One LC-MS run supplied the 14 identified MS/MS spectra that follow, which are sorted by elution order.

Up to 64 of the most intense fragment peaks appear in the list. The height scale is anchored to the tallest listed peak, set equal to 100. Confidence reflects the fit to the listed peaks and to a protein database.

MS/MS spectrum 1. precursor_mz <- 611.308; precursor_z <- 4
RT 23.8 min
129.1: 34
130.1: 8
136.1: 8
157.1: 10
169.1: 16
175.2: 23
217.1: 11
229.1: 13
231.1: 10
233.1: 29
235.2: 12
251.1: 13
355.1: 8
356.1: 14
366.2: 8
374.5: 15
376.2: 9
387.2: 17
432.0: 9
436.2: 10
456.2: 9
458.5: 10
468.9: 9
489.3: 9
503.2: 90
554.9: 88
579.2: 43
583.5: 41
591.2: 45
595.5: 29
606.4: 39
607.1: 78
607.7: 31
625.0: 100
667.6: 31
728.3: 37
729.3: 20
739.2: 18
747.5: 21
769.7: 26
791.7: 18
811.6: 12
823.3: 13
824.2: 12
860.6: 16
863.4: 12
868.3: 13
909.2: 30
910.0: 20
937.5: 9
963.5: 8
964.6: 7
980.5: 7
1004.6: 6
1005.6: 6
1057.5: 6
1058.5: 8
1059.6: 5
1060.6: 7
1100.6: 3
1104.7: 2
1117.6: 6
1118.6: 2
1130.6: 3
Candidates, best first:
1. M(ox)IDLHPHLNTHGPPHTLQPDR: 0.99
Calculated monoisotopic mass: 2441.2022 Da
Cleavages seen: 9 of 20
Precursor neutral mass: 2441.203 Da
Ions assigned: 157.1 is y1-H2O; 175.2 is y1; 233.1 is a2; 376.2 is b3; 387.2 is y3; 489.3 is b4; 607.1 is prec-H2O++++; 728.3 is y19+++; 860.6 is y15++ or b7; 909.2 is y16++; 963.5 is y8; 1060.6 is y9; 1100.6 is y10-NH3; 1117.6 is y10; 1118.6 is y10 iso1

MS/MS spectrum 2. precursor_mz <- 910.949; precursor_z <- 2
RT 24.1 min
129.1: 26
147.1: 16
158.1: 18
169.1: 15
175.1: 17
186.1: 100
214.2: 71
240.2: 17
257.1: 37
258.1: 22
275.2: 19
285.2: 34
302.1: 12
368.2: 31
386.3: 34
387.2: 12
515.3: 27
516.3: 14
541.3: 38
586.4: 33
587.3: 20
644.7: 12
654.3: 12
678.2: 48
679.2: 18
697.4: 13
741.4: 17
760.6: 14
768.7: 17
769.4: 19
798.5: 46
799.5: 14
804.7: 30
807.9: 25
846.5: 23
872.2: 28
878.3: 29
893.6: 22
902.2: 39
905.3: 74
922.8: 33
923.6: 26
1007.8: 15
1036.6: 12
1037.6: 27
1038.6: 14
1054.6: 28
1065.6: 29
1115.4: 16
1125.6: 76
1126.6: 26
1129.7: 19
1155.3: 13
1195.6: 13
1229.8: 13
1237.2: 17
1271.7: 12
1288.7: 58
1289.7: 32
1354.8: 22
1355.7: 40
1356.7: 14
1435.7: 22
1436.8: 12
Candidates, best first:
1. NVATFYAQQGSLHEQK: 0.99
Calculated monoisotopic mass: 1819.8853 Da
Cleavages seen: 12 of 15
Organism: Mus musculus
Precursor neutral mass: 1819.883 Da
Ions assigned: 129.1 is y1-H2O; 147.1 is y1; 186.1 is a2; 214.2 is b2; 257.1 is a3; 275.2 is y2; 285.2 is b3; 368.2 is b4-H2O; 386.3 is b4; 515.3 is b5-H2O; 541.3 is y4; 654.3 is y5; 741.4 is y6; 798.5 is y7; 799.5 is y7 iso1; 804.7 is y14++; 902.2 is prec-H2O++; 1036.6 is y9-H2O; 1054.6 is y9; 1125.6 is y10; 1126.6 is y10 iso1; 1288.7 is y11; 1289.7 is y11 iso1; 1435.7 is y12; 1436.8 is y12 iso1

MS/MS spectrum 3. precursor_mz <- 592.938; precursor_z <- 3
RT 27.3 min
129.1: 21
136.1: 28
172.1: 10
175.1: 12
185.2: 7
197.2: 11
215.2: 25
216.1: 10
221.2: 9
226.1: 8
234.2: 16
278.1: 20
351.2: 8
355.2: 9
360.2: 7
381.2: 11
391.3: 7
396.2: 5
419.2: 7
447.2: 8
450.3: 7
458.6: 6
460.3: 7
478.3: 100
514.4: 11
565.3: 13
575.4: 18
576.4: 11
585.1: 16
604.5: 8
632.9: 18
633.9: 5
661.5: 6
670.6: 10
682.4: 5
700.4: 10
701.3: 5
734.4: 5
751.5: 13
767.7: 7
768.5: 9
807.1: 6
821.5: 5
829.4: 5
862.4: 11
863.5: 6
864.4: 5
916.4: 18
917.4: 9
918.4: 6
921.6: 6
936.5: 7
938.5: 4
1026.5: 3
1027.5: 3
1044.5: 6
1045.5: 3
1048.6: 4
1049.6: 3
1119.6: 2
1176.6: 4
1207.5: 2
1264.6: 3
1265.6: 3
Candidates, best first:
1. EIGNVGYQSEGHLDCR: 0.99
Calculated monoisotopic mass: 1775.7897 Da
Cleavages seen: 9 of 15
Organism: Mus musculus
Precursor neutral mass: 1775.792 Da
Ions assigned: 136.1 is Y immonium; 175.1 is y1; 197.2 is y3++; 215.2 is a2; 278.1 is y2; 396.2 is b4-H2O; 458.6 is y8++; 604.5 is y10++; 632.9 is y11++; 700.4 is y6; 701.3 is y6 iso1; 829.4 is y7; 916.4 is y8; 917.4 is y8 iso1; 1026.5 is y9-H2O; 1027.5 is y9-NH3; 1044.5 is y9; 1045.5 is y9 iso1; 1207.5 is y10; 1264.6 is y11; 1265.6 is y11 iso1

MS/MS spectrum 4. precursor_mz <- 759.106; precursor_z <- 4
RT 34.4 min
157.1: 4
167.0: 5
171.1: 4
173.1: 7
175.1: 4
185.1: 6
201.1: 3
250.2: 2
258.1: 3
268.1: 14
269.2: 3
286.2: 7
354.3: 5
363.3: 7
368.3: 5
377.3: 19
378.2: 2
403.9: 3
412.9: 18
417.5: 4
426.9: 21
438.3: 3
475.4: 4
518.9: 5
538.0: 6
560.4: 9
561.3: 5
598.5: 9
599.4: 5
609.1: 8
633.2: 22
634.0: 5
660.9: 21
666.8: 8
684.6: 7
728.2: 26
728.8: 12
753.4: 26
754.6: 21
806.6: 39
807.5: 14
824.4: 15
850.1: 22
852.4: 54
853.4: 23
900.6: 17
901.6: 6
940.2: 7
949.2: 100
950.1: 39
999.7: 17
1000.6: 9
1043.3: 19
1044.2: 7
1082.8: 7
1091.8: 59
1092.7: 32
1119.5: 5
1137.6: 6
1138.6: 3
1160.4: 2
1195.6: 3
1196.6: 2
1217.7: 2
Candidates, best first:
1. EGTGRDHVPSTPTSPFGDSMESSTELRR: 0.90
Calculated monoisotopic mass: 3032.3894 Da
Cleavages seen: 10 of 27
Organism: Mus musculus
Precursor neutral mass: 3032.395 Da
Ions assigned: 175.1 is y1; 377.3 is b7++; 426.9 is b8++; 475.4 is b9++; 518.9 is b10++; 560.4 is b11-H2O++; 598.5 is y10++; 633.2 is y17+++; 728.2 is y20+++; 753.4 is b7; 806.6 is y14++; 824.4 is a8; 850.1 is y15++; 852.4 is b8; 853.4 is b8 iso1; 900.6 is y16++; 949.2 is y17++; 999.7 is y18++; 1043.3 is y19++; 1091.8 is y20++; 1119.5 is b11-H2O; 1137.6 is b11; 1138.6 is b11 iso1; 1195.6 is y10; 1196.6 is y10 iso1

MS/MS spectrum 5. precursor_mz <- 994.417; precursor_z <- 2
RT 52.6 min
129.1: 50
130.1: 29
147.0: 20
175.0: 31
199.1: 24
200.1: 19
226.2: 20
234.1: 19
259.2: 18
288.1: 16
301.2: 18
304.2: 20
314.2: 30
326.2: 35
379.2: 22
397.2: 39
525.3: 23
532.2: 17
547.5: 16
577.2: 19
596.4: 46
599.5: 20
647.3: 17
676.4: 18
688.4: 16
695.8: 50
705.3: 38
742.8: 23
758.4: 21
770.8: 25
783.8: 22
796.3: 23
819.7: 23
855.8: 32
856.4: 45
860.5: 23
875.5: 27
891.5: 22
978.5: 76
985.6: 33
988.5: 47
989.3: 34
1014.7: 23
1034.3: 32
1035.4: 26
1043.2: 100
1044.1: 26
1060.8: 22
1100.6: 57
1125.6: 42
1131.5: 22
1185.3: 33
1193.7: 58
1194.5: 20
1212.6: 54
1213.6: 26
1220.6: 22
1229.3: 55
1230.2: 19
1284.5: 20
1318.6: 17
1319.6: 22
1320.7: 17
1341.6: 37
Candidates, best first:
1. DSEEGEESFSSVQDDLSK: 0.99
Calculated monoisotopic mass: 1986.8178 Da
Cleavages seen: 9 of 17
Organism: Mus musculus
Precursor neutral mass: 1986.819 Da
Ions assigned: 129.1 is y1-H2O; 147.0 is y1; 175.0 is a2; 234.1 is y2; 304.2 is a3; 314.2 is b3-H2O; 577.2 is y5; 647.3 is b6; 688.4 is y6-NH3; 705.3 is y6; 758.4 is b7-H2O; 891.5 is y8; 978.5 is y9; 985.6 is prec-H2O++; 1125.6 is y10; 1212.6 is y11; 1213.6 is y11 iso1; 1341.6 is y12

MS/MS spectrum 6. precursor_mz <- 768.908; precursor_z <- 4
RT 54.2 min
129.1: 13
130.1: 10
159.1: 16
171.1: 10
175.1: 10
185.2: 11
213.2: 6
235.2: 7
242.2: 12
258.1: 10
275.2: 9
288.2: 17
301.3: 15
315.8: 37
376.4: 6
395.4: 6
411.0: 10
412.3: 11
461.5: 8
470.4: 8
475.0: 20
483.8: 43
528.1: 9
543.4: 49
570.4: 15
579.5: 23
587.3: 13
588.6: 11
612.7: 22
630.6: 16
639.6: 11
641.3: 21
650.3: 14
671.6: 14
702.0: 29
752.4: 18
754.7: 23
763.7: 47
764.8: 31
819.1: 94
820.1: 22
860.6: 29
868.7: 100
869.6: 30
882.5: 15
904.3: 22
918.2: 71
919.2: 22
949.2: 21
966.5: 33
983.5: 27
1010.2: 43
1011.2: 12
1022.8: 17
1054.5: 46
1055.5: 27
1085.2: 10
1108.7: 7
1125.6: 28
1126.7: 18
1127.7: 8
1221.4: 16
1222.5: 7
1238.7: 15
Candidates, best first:
1. LQDRSHTQPITTEEVVIAATLQASAHQK: 0.99
Calculated monoisotopic mass: 3071.6000 Da
Cleavages seen: 14 of 27
Precursor neutral mass: 3071.603 Da
Ions assigned: 129.1 is y1-H2O; 242.2 is b2 or y4++; 258.1 is y2-NH3; 275.2 is y2; 376.4 is y7-H2O++; 412.3 is y3; 483.8 is b8++; 528.1 is y10++; 570.4 is y5; 641.3 is y6; 650.3 is b17+++; 752.4 is y7-NH3; 754.7 is b13++; 819.1 is b14++; 868.7 is b15++; 882.5 is y8; 918.2 is b16++; 949.2 is y18++; 966.5 is b8; 983.5 is y9; 1010.2 is b18++; 1054.5 is y10; 1055.5 is y10 iso1; 1108.7 is y11-NH3; 1125.6 is y11; 1126.7 is y11 iso1; 1238.7 is y12

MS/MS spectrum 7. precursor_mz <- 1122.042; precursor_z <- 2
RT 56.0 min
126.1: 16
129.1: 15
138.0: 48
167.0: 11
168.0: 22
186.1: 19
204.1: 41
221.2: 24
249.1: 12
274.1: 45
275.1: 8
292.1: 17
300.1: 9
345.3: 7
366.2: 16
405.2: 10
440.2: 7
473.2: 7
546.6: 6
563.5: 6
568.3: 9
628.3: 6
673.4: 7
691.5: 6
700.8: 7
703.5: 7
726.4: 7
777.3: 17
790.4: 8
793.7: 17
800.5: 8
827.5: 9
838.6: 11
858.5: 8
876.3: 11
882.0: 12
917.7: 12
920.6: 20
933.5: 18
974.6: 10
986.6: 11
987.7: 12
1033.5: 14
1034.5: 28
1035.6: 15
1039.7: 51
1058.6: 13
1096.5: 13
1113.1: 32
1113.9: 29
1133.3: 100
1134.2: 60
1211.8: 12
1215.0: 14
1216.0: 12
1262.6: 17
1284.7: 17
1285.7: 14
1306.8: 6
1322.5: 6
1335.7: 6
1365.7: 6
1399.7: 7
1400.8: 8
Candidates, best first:
1. LYQYYLDHLTGVGNSTEGGR: 0.90
Calculated monoisotopic mass: 2242.0655 Da
Cleavages seen: 9 of 19
Organism: Mus musculus
Precursor neutral mass: 2242.069 Da
Ions assigned: 249.1 is a2; 405.2 is b3; 568.3 is b4; 691.5 is y14-H2O++; 777.3 is y8; 827.5 is b6-NH3; 838.6 is y16++; 858.5 is y9-H2O; 876.3 is y9; 933.5 is y10; 1034.5 is y11; 1035.6 is y11 iso1; 1096.5 is b8; 1113.1 is prec-H2O++; 1284.7 is y13; 1285.7 is y13 iso1; 1399.7 is y14

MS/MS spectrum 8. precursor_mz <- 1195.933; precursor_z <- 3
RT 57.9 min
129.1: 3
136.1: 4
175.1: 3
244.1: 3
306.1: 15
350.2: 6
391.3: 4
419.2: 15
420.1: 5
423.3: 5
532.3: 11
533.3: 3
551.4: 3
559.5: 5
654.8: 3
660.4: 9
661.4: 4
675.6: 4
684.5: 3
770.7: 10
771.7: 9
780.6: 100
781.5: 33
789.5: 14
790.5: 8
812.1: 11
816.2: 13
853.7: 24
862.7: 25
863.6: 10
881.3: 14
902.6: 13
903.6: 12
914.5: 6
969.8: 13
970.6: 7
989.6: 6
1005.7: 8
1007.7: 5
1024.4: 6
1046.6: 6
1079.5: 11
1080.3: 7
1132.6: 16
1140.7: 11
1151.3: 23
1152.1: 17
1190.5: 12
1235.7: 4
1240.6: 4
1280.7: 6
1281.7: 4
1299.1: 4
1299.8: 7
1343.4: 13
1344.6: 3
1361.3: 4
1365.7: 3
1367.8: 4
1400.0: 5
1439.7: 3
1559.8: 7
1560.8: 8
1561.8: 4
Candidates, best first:
1. PAHILQEISGAYSATTTITAPPSGGQQNGGEKFEK: 0.99
Calculated monoisotopic mass: 3584.7747 Da
Cleavages seen: 17 of 34
Organism: Mus musculus
Precursor neutral mass: 3584.777 Da
Ions assigned: 129.1 is y1-H2O; 136.1 is Y immonium; 306.1 is b3; 391.3 is a4; 419.2 is b4; 420.1 is b4 iso1; 423.3 is y3; 532.3 is b5; 551.4 is y4; 559.5 is b11++; 660.4 is b6; 661.4 is b6 iso1; 684.5 is b13++; 770.7 is b15++; 780.6 is y15++; 789.5 is b7; 790.5 is b7 iso1; 812.1 is b16-H2O++; 816.2 is y16++; 862.7 is b17-H2O++; 902.6 is b8; 989.6 is b9; 1046.6 is b10; 1280.7 is b12; 1281.7 is b12 iso1; 1299.1 is y26++; 1365.7 is y13; 1367.8 is b13; 1559.8 is y15; 1560.8 is y15 iso1

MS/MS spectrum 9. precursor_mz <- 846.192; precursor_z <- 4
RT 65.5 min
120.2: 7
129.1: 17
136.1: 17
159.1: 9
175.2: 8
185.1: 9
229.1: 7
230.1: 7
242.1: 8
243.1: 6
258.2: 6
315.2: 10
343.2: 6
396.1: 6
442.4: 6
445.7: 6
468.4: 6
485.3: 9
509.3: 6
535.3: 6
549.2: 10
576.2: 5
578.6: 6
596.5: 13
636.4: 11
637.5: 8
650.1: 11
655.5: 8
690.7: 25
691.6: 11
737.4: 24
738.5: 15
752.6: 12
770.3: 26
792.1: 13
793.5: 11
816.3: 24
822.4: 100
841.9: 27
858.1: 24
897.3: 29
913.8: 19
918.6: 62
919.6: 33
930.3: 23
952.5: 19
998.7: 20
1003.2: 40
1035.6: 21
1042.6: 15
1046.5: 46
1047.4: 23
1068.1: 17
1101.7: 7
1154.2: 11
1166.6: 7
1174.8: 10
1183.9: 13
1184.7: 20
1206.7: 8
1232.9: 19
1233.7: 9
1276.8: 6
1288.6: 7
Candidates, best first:
1. KLGPISPPQPPSVSAWNKPLTSFGSATSSEGTR: 0.90
Calculated monoisotopic mass: 3380.7365 Da
Cleavages seen: 11 of 32
Organism: Mus musculus
Precursor neutral mass: 3380.739 Da
Ions assigned: 120.2 is F immonium; 159.1 is W immonium; 175.2 is y1; 242.1 is b2; 258.2 is y2-H2O; 315.2 is y3-H2O; 509.3 is b5; 549.2 is y5; 578.6 is b6-H2O; 596.5 is b6; 636.4 is y6; 650.1 is b13++; 737.4 is y7; 738.5 is y7 iso1; 822.4 is b16++ or y24+++; 841.9 is prec-H2O++++; 897.3 is y26+++; 918.6 is b9; 919.6 is b9 iso1; 952.5 is y10; 1042.6 is y20++; 1206.7 is b23-H2O++; 1232.9 is y24++

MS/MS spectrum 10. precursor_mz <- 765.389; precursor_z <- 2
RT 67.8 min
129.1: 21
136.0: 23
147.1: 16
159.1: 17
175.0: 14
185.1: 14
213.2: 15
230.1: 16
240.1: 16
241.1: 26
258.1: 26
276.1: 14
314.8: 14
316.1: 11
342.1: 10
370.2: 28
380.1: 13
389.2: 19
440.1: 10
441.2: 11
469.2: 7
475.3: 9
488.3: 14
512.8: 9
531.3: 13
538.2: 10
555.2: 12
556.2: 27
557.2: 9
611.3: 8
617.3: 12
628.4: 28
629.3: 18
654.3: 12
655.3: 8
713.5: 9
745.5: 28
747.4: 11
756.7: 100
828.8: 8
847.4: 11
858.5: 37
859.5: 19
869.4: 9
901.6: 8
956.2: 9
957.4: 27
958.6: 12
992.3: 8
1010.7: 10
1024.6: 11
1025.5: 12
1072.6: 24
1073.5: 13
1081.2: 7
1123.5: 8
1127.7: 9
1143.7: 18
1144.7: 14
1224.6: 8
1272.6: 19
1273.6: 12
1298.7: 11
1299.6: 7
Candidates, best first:
1. QEEADVIQEVLEK: 0.99
Calculated monoisotopic mass: 1528.7621 Da
Cleavages seen: 10 of 12
Organism: Mus musculus
Precursor neutral mass: 1528.763 Da
Ions assigned: 129.1 is y1-H2O; 147.1 is y1; 230.1 is a2; 240.1 is b2-H2O; 241.1 is b2-NH3; 258.1 is b2; 276.1 is y2; 370.2 is b3-NH3; 389.2 is y3; 440.1 is b4-H2O; 441.2 is b4-NH3; 488.3 is y4; 555.2 is b5-H2O; 556.2 is b5-NH3; 557.2 is b5-NH3 iso1; 617.3 is y5; 654.3 is b6-H2O; 745.5 is y6; 756.7 is prec-H2O++; 858.5 is y7; 859.5 is y7 iso1; 1025.5 is b9-NH3; 1072.6 is y9; 1073.5 is y9 iso1; 1123.5 is b10-H2O; 1143.7 is y10; 1144.7 is y10 iso1; 1272.6 is y11; 1273.6 is y11 iso1

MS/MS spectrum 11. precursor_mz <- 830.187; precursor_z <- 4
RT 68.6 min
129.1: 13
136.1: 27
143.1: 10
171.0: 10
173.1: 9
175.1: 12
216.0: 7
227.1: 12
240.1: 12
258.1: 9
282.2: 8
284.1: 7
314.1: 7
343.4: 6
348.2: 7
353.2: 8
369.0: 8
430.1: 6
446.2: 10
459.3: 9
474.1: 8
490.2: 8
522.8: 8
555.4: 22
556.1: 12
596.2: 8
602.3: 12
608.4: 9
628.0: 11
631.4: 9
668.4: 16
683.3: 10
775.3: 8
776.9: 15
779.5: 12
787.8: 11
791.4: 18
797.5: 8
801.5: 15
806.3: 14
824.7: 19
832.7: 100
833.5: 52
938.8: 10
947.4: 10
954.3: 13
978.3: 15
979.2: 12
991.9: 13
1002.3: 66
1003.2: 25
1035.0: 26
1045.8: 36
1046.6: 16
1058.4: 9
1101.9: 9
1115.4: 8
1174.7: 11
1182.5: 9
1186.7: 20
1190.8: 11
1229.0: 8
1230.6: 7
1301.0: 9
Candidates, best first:
1. AVSLFSLNDPALSPEIPPAHSPVHSHLSLER: 0.99
Calculated monoisotopic mass: 3316.7204 Da
Cleavages seen: 13 of 30
Organism: Mus musculus
Precursor neutral mass: 3316.719 Da
Ions assigned: 143.1 is a2; 171.0 is b2; 175.1 is y1; 240.1 is b3-H2O; 258.1 is b3; 353.2 is b4-H2O; 474.1 is b9++; 522.8 is b10++; 555.4 is y15+++; 631.4 is y11++; 668.4 is y18+++; 791.4 is y22+++; 832.7 is y15++; 947.4 is b9; 978.3 is y8; 1002.3 is y18++; 1045.8 is y19++; 1101.9 is y20++; 1115.4 is b11; 1174.7 is y10; 1301.0 is y24++

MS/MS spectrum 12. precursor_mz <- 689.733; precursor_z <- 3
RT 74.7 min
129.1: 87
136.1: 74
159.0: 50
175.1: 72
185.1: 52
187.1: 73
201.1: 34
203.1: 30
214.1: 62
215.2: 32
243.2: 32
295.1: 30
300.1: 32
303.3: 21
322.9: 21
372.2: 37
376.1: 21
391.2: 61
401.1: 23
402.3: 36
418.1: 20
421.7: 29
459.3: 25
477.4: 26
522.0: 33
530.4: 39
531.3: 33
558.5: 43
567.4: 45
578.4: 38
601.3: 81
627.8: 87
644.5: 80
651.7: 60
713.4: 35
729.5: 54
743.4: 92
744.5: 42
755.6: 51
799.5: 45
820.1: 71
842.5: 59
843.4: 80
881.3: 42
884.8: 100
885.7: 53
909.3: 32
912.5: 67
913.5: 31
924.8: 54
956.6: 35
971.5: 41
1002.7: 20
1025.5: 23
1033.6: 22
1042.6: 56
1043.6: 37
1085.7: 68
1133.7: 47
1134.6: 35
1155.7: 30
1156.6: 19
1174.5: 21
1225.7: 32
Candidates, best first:
1. DAIEEKIIIAEVVNKINR: 0.99
Calculated monoisotopic mass: 2066.1736 Da
Cleavages seen: 15 of 17
Organism: Mus musculus
Precursor neutral mass: 2066.177 Da
Ions assigned: 159.0 is a2; 175.1 is y1; 187.1 is b2; 300.1 is b3; 322.9 is y5++; 402.3 is y3; 421.7 is y7++; 522.0 is y9++; 530.4 is y4; 578.4 is y10++; 644.5 is y5; 651.7 is y17+++; 743.4 is y6; 744.5 is y6 iso1; 755.6 is y13++; 799.5 is b7; 820.1 is y14++; 842.5 is y7; 884.8 is y15++; 912.5 is b8; 913.5 is b8 iso1; 971.5 is y8; 1025.5 is b9 or y9-NH3; 1042.6 is y9; 1043.6 is y9 iso1; 1155.7 is y10; 1156.6 is y10 iso1; 1225.7 is b11

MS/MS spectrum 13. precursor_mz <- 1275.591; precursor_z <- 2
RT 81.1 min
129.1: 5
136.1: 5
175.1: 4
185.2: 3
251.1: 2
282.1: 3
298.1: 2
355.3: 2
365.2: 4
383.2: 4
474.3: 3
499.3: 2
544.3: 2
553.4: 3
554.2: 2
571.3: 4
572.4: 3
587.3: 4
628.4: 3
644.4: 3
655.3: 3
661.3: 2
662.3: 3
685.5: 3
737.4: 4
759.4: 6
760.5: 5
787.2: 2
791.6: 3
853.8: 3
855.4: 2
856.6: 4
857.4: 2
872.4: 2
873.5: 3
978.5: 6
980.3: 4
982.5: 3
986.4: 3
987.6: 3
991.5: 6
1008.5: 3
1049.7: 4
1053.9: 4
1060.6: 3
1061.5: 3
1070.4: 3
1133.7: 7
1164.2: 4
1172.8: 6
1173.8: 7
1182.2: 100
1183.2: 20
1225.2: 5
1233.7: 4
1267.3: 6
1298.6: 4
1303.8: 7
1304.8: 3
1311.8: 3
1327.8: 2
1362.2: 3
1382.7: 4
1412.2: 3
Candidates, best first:
1. TSPPSTPSSPDDTFFNLGDLQNGR: 0.90
Calculated monoisotopic mass: 2549.1670 Da
Cleavages seen: 9 of 23
Organism: Mus musculus
Precursor neutral mass: 2549.167 Da
Ions assigned: 175.1 is y1; 355.3 is a4; 365.2 is b4-H2O; 383.2 is b4; 474.3 is y4; 553.4 is b6-H2O; 571.3 is b6; 587.3 is y5; 685.5 is y6-NH3; 737.4 is b8-H2O; 759.4 is y7; 872.4 is y8; 986.4 is y9; 1133.7 is y10

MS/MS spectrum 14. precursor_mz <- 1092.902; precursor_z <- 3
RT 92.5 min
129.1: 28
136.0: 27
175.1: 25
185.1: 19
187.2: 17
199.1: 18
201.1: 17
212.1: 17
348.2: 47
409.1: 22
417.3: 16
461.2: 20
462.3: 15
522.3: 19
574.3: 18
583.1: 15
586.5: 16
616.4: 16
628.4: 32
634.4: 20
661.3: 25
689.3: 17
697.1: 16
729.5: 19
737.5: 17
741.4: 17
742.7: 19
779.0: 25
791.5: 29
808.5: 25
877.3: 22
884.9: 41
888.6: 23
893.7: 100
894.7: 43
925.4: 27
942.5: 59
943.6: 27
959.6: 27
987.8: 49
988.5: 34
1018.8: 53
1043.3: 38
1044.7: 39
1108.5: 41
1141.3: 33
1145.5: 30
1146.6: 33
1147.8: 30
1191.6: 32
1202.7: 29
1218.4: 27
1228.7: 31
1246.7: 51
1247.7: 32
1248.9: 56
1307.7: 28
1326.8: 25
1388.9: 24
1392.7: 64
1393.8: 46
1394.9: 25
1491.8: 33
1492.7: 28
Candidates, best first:
1. IRTEDLTLTFSDVPNGSALTQENLSLLSNK: 0.90
Calculated monoisotopic mass: 3275.6885 Da
Cleavages seen: 12 of 29
Organism: Mus musculus
Precursor neutral mass: 3275.684 Da
Ions assigned: 129.1 is y1-H2O; 175.1 is y3++; 348.2 is y3; 461.2 is y4; 522.3 is b9++; 574.3 is y5; 661.3 is y6; 697.1 is b12++; 779.0 is y15-H2O++; 888.6 is y8; 893.7 is y17++; 925.4 is b8-NH3; 942.5 is b8; 943.6 is b8 iso1; 959.6 is b18++; 1145.5 is y10; 1228.7 is y11-H2O; 1246.7 is y11; 1247.7 is y11 iso1; 1392.7 is b12; 1393.8 is b12 iso1; 1491.8 is b13; 1492.7 is b13 iso1

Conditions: The sample comes from Mus musculus. The sample: strain: TX1072 female embryonic stem cell line or derived clone; material: embryonic stem cell nuclear extract; extract: anti-FLAG immunoprecipitation, on-bead digest. The digest was prepared with trypsin. Spectra were acquired by HCD fragmentation; the instrument was Orbitrap Fusion. Expect fragment mass errors of up to 0.5 m/z.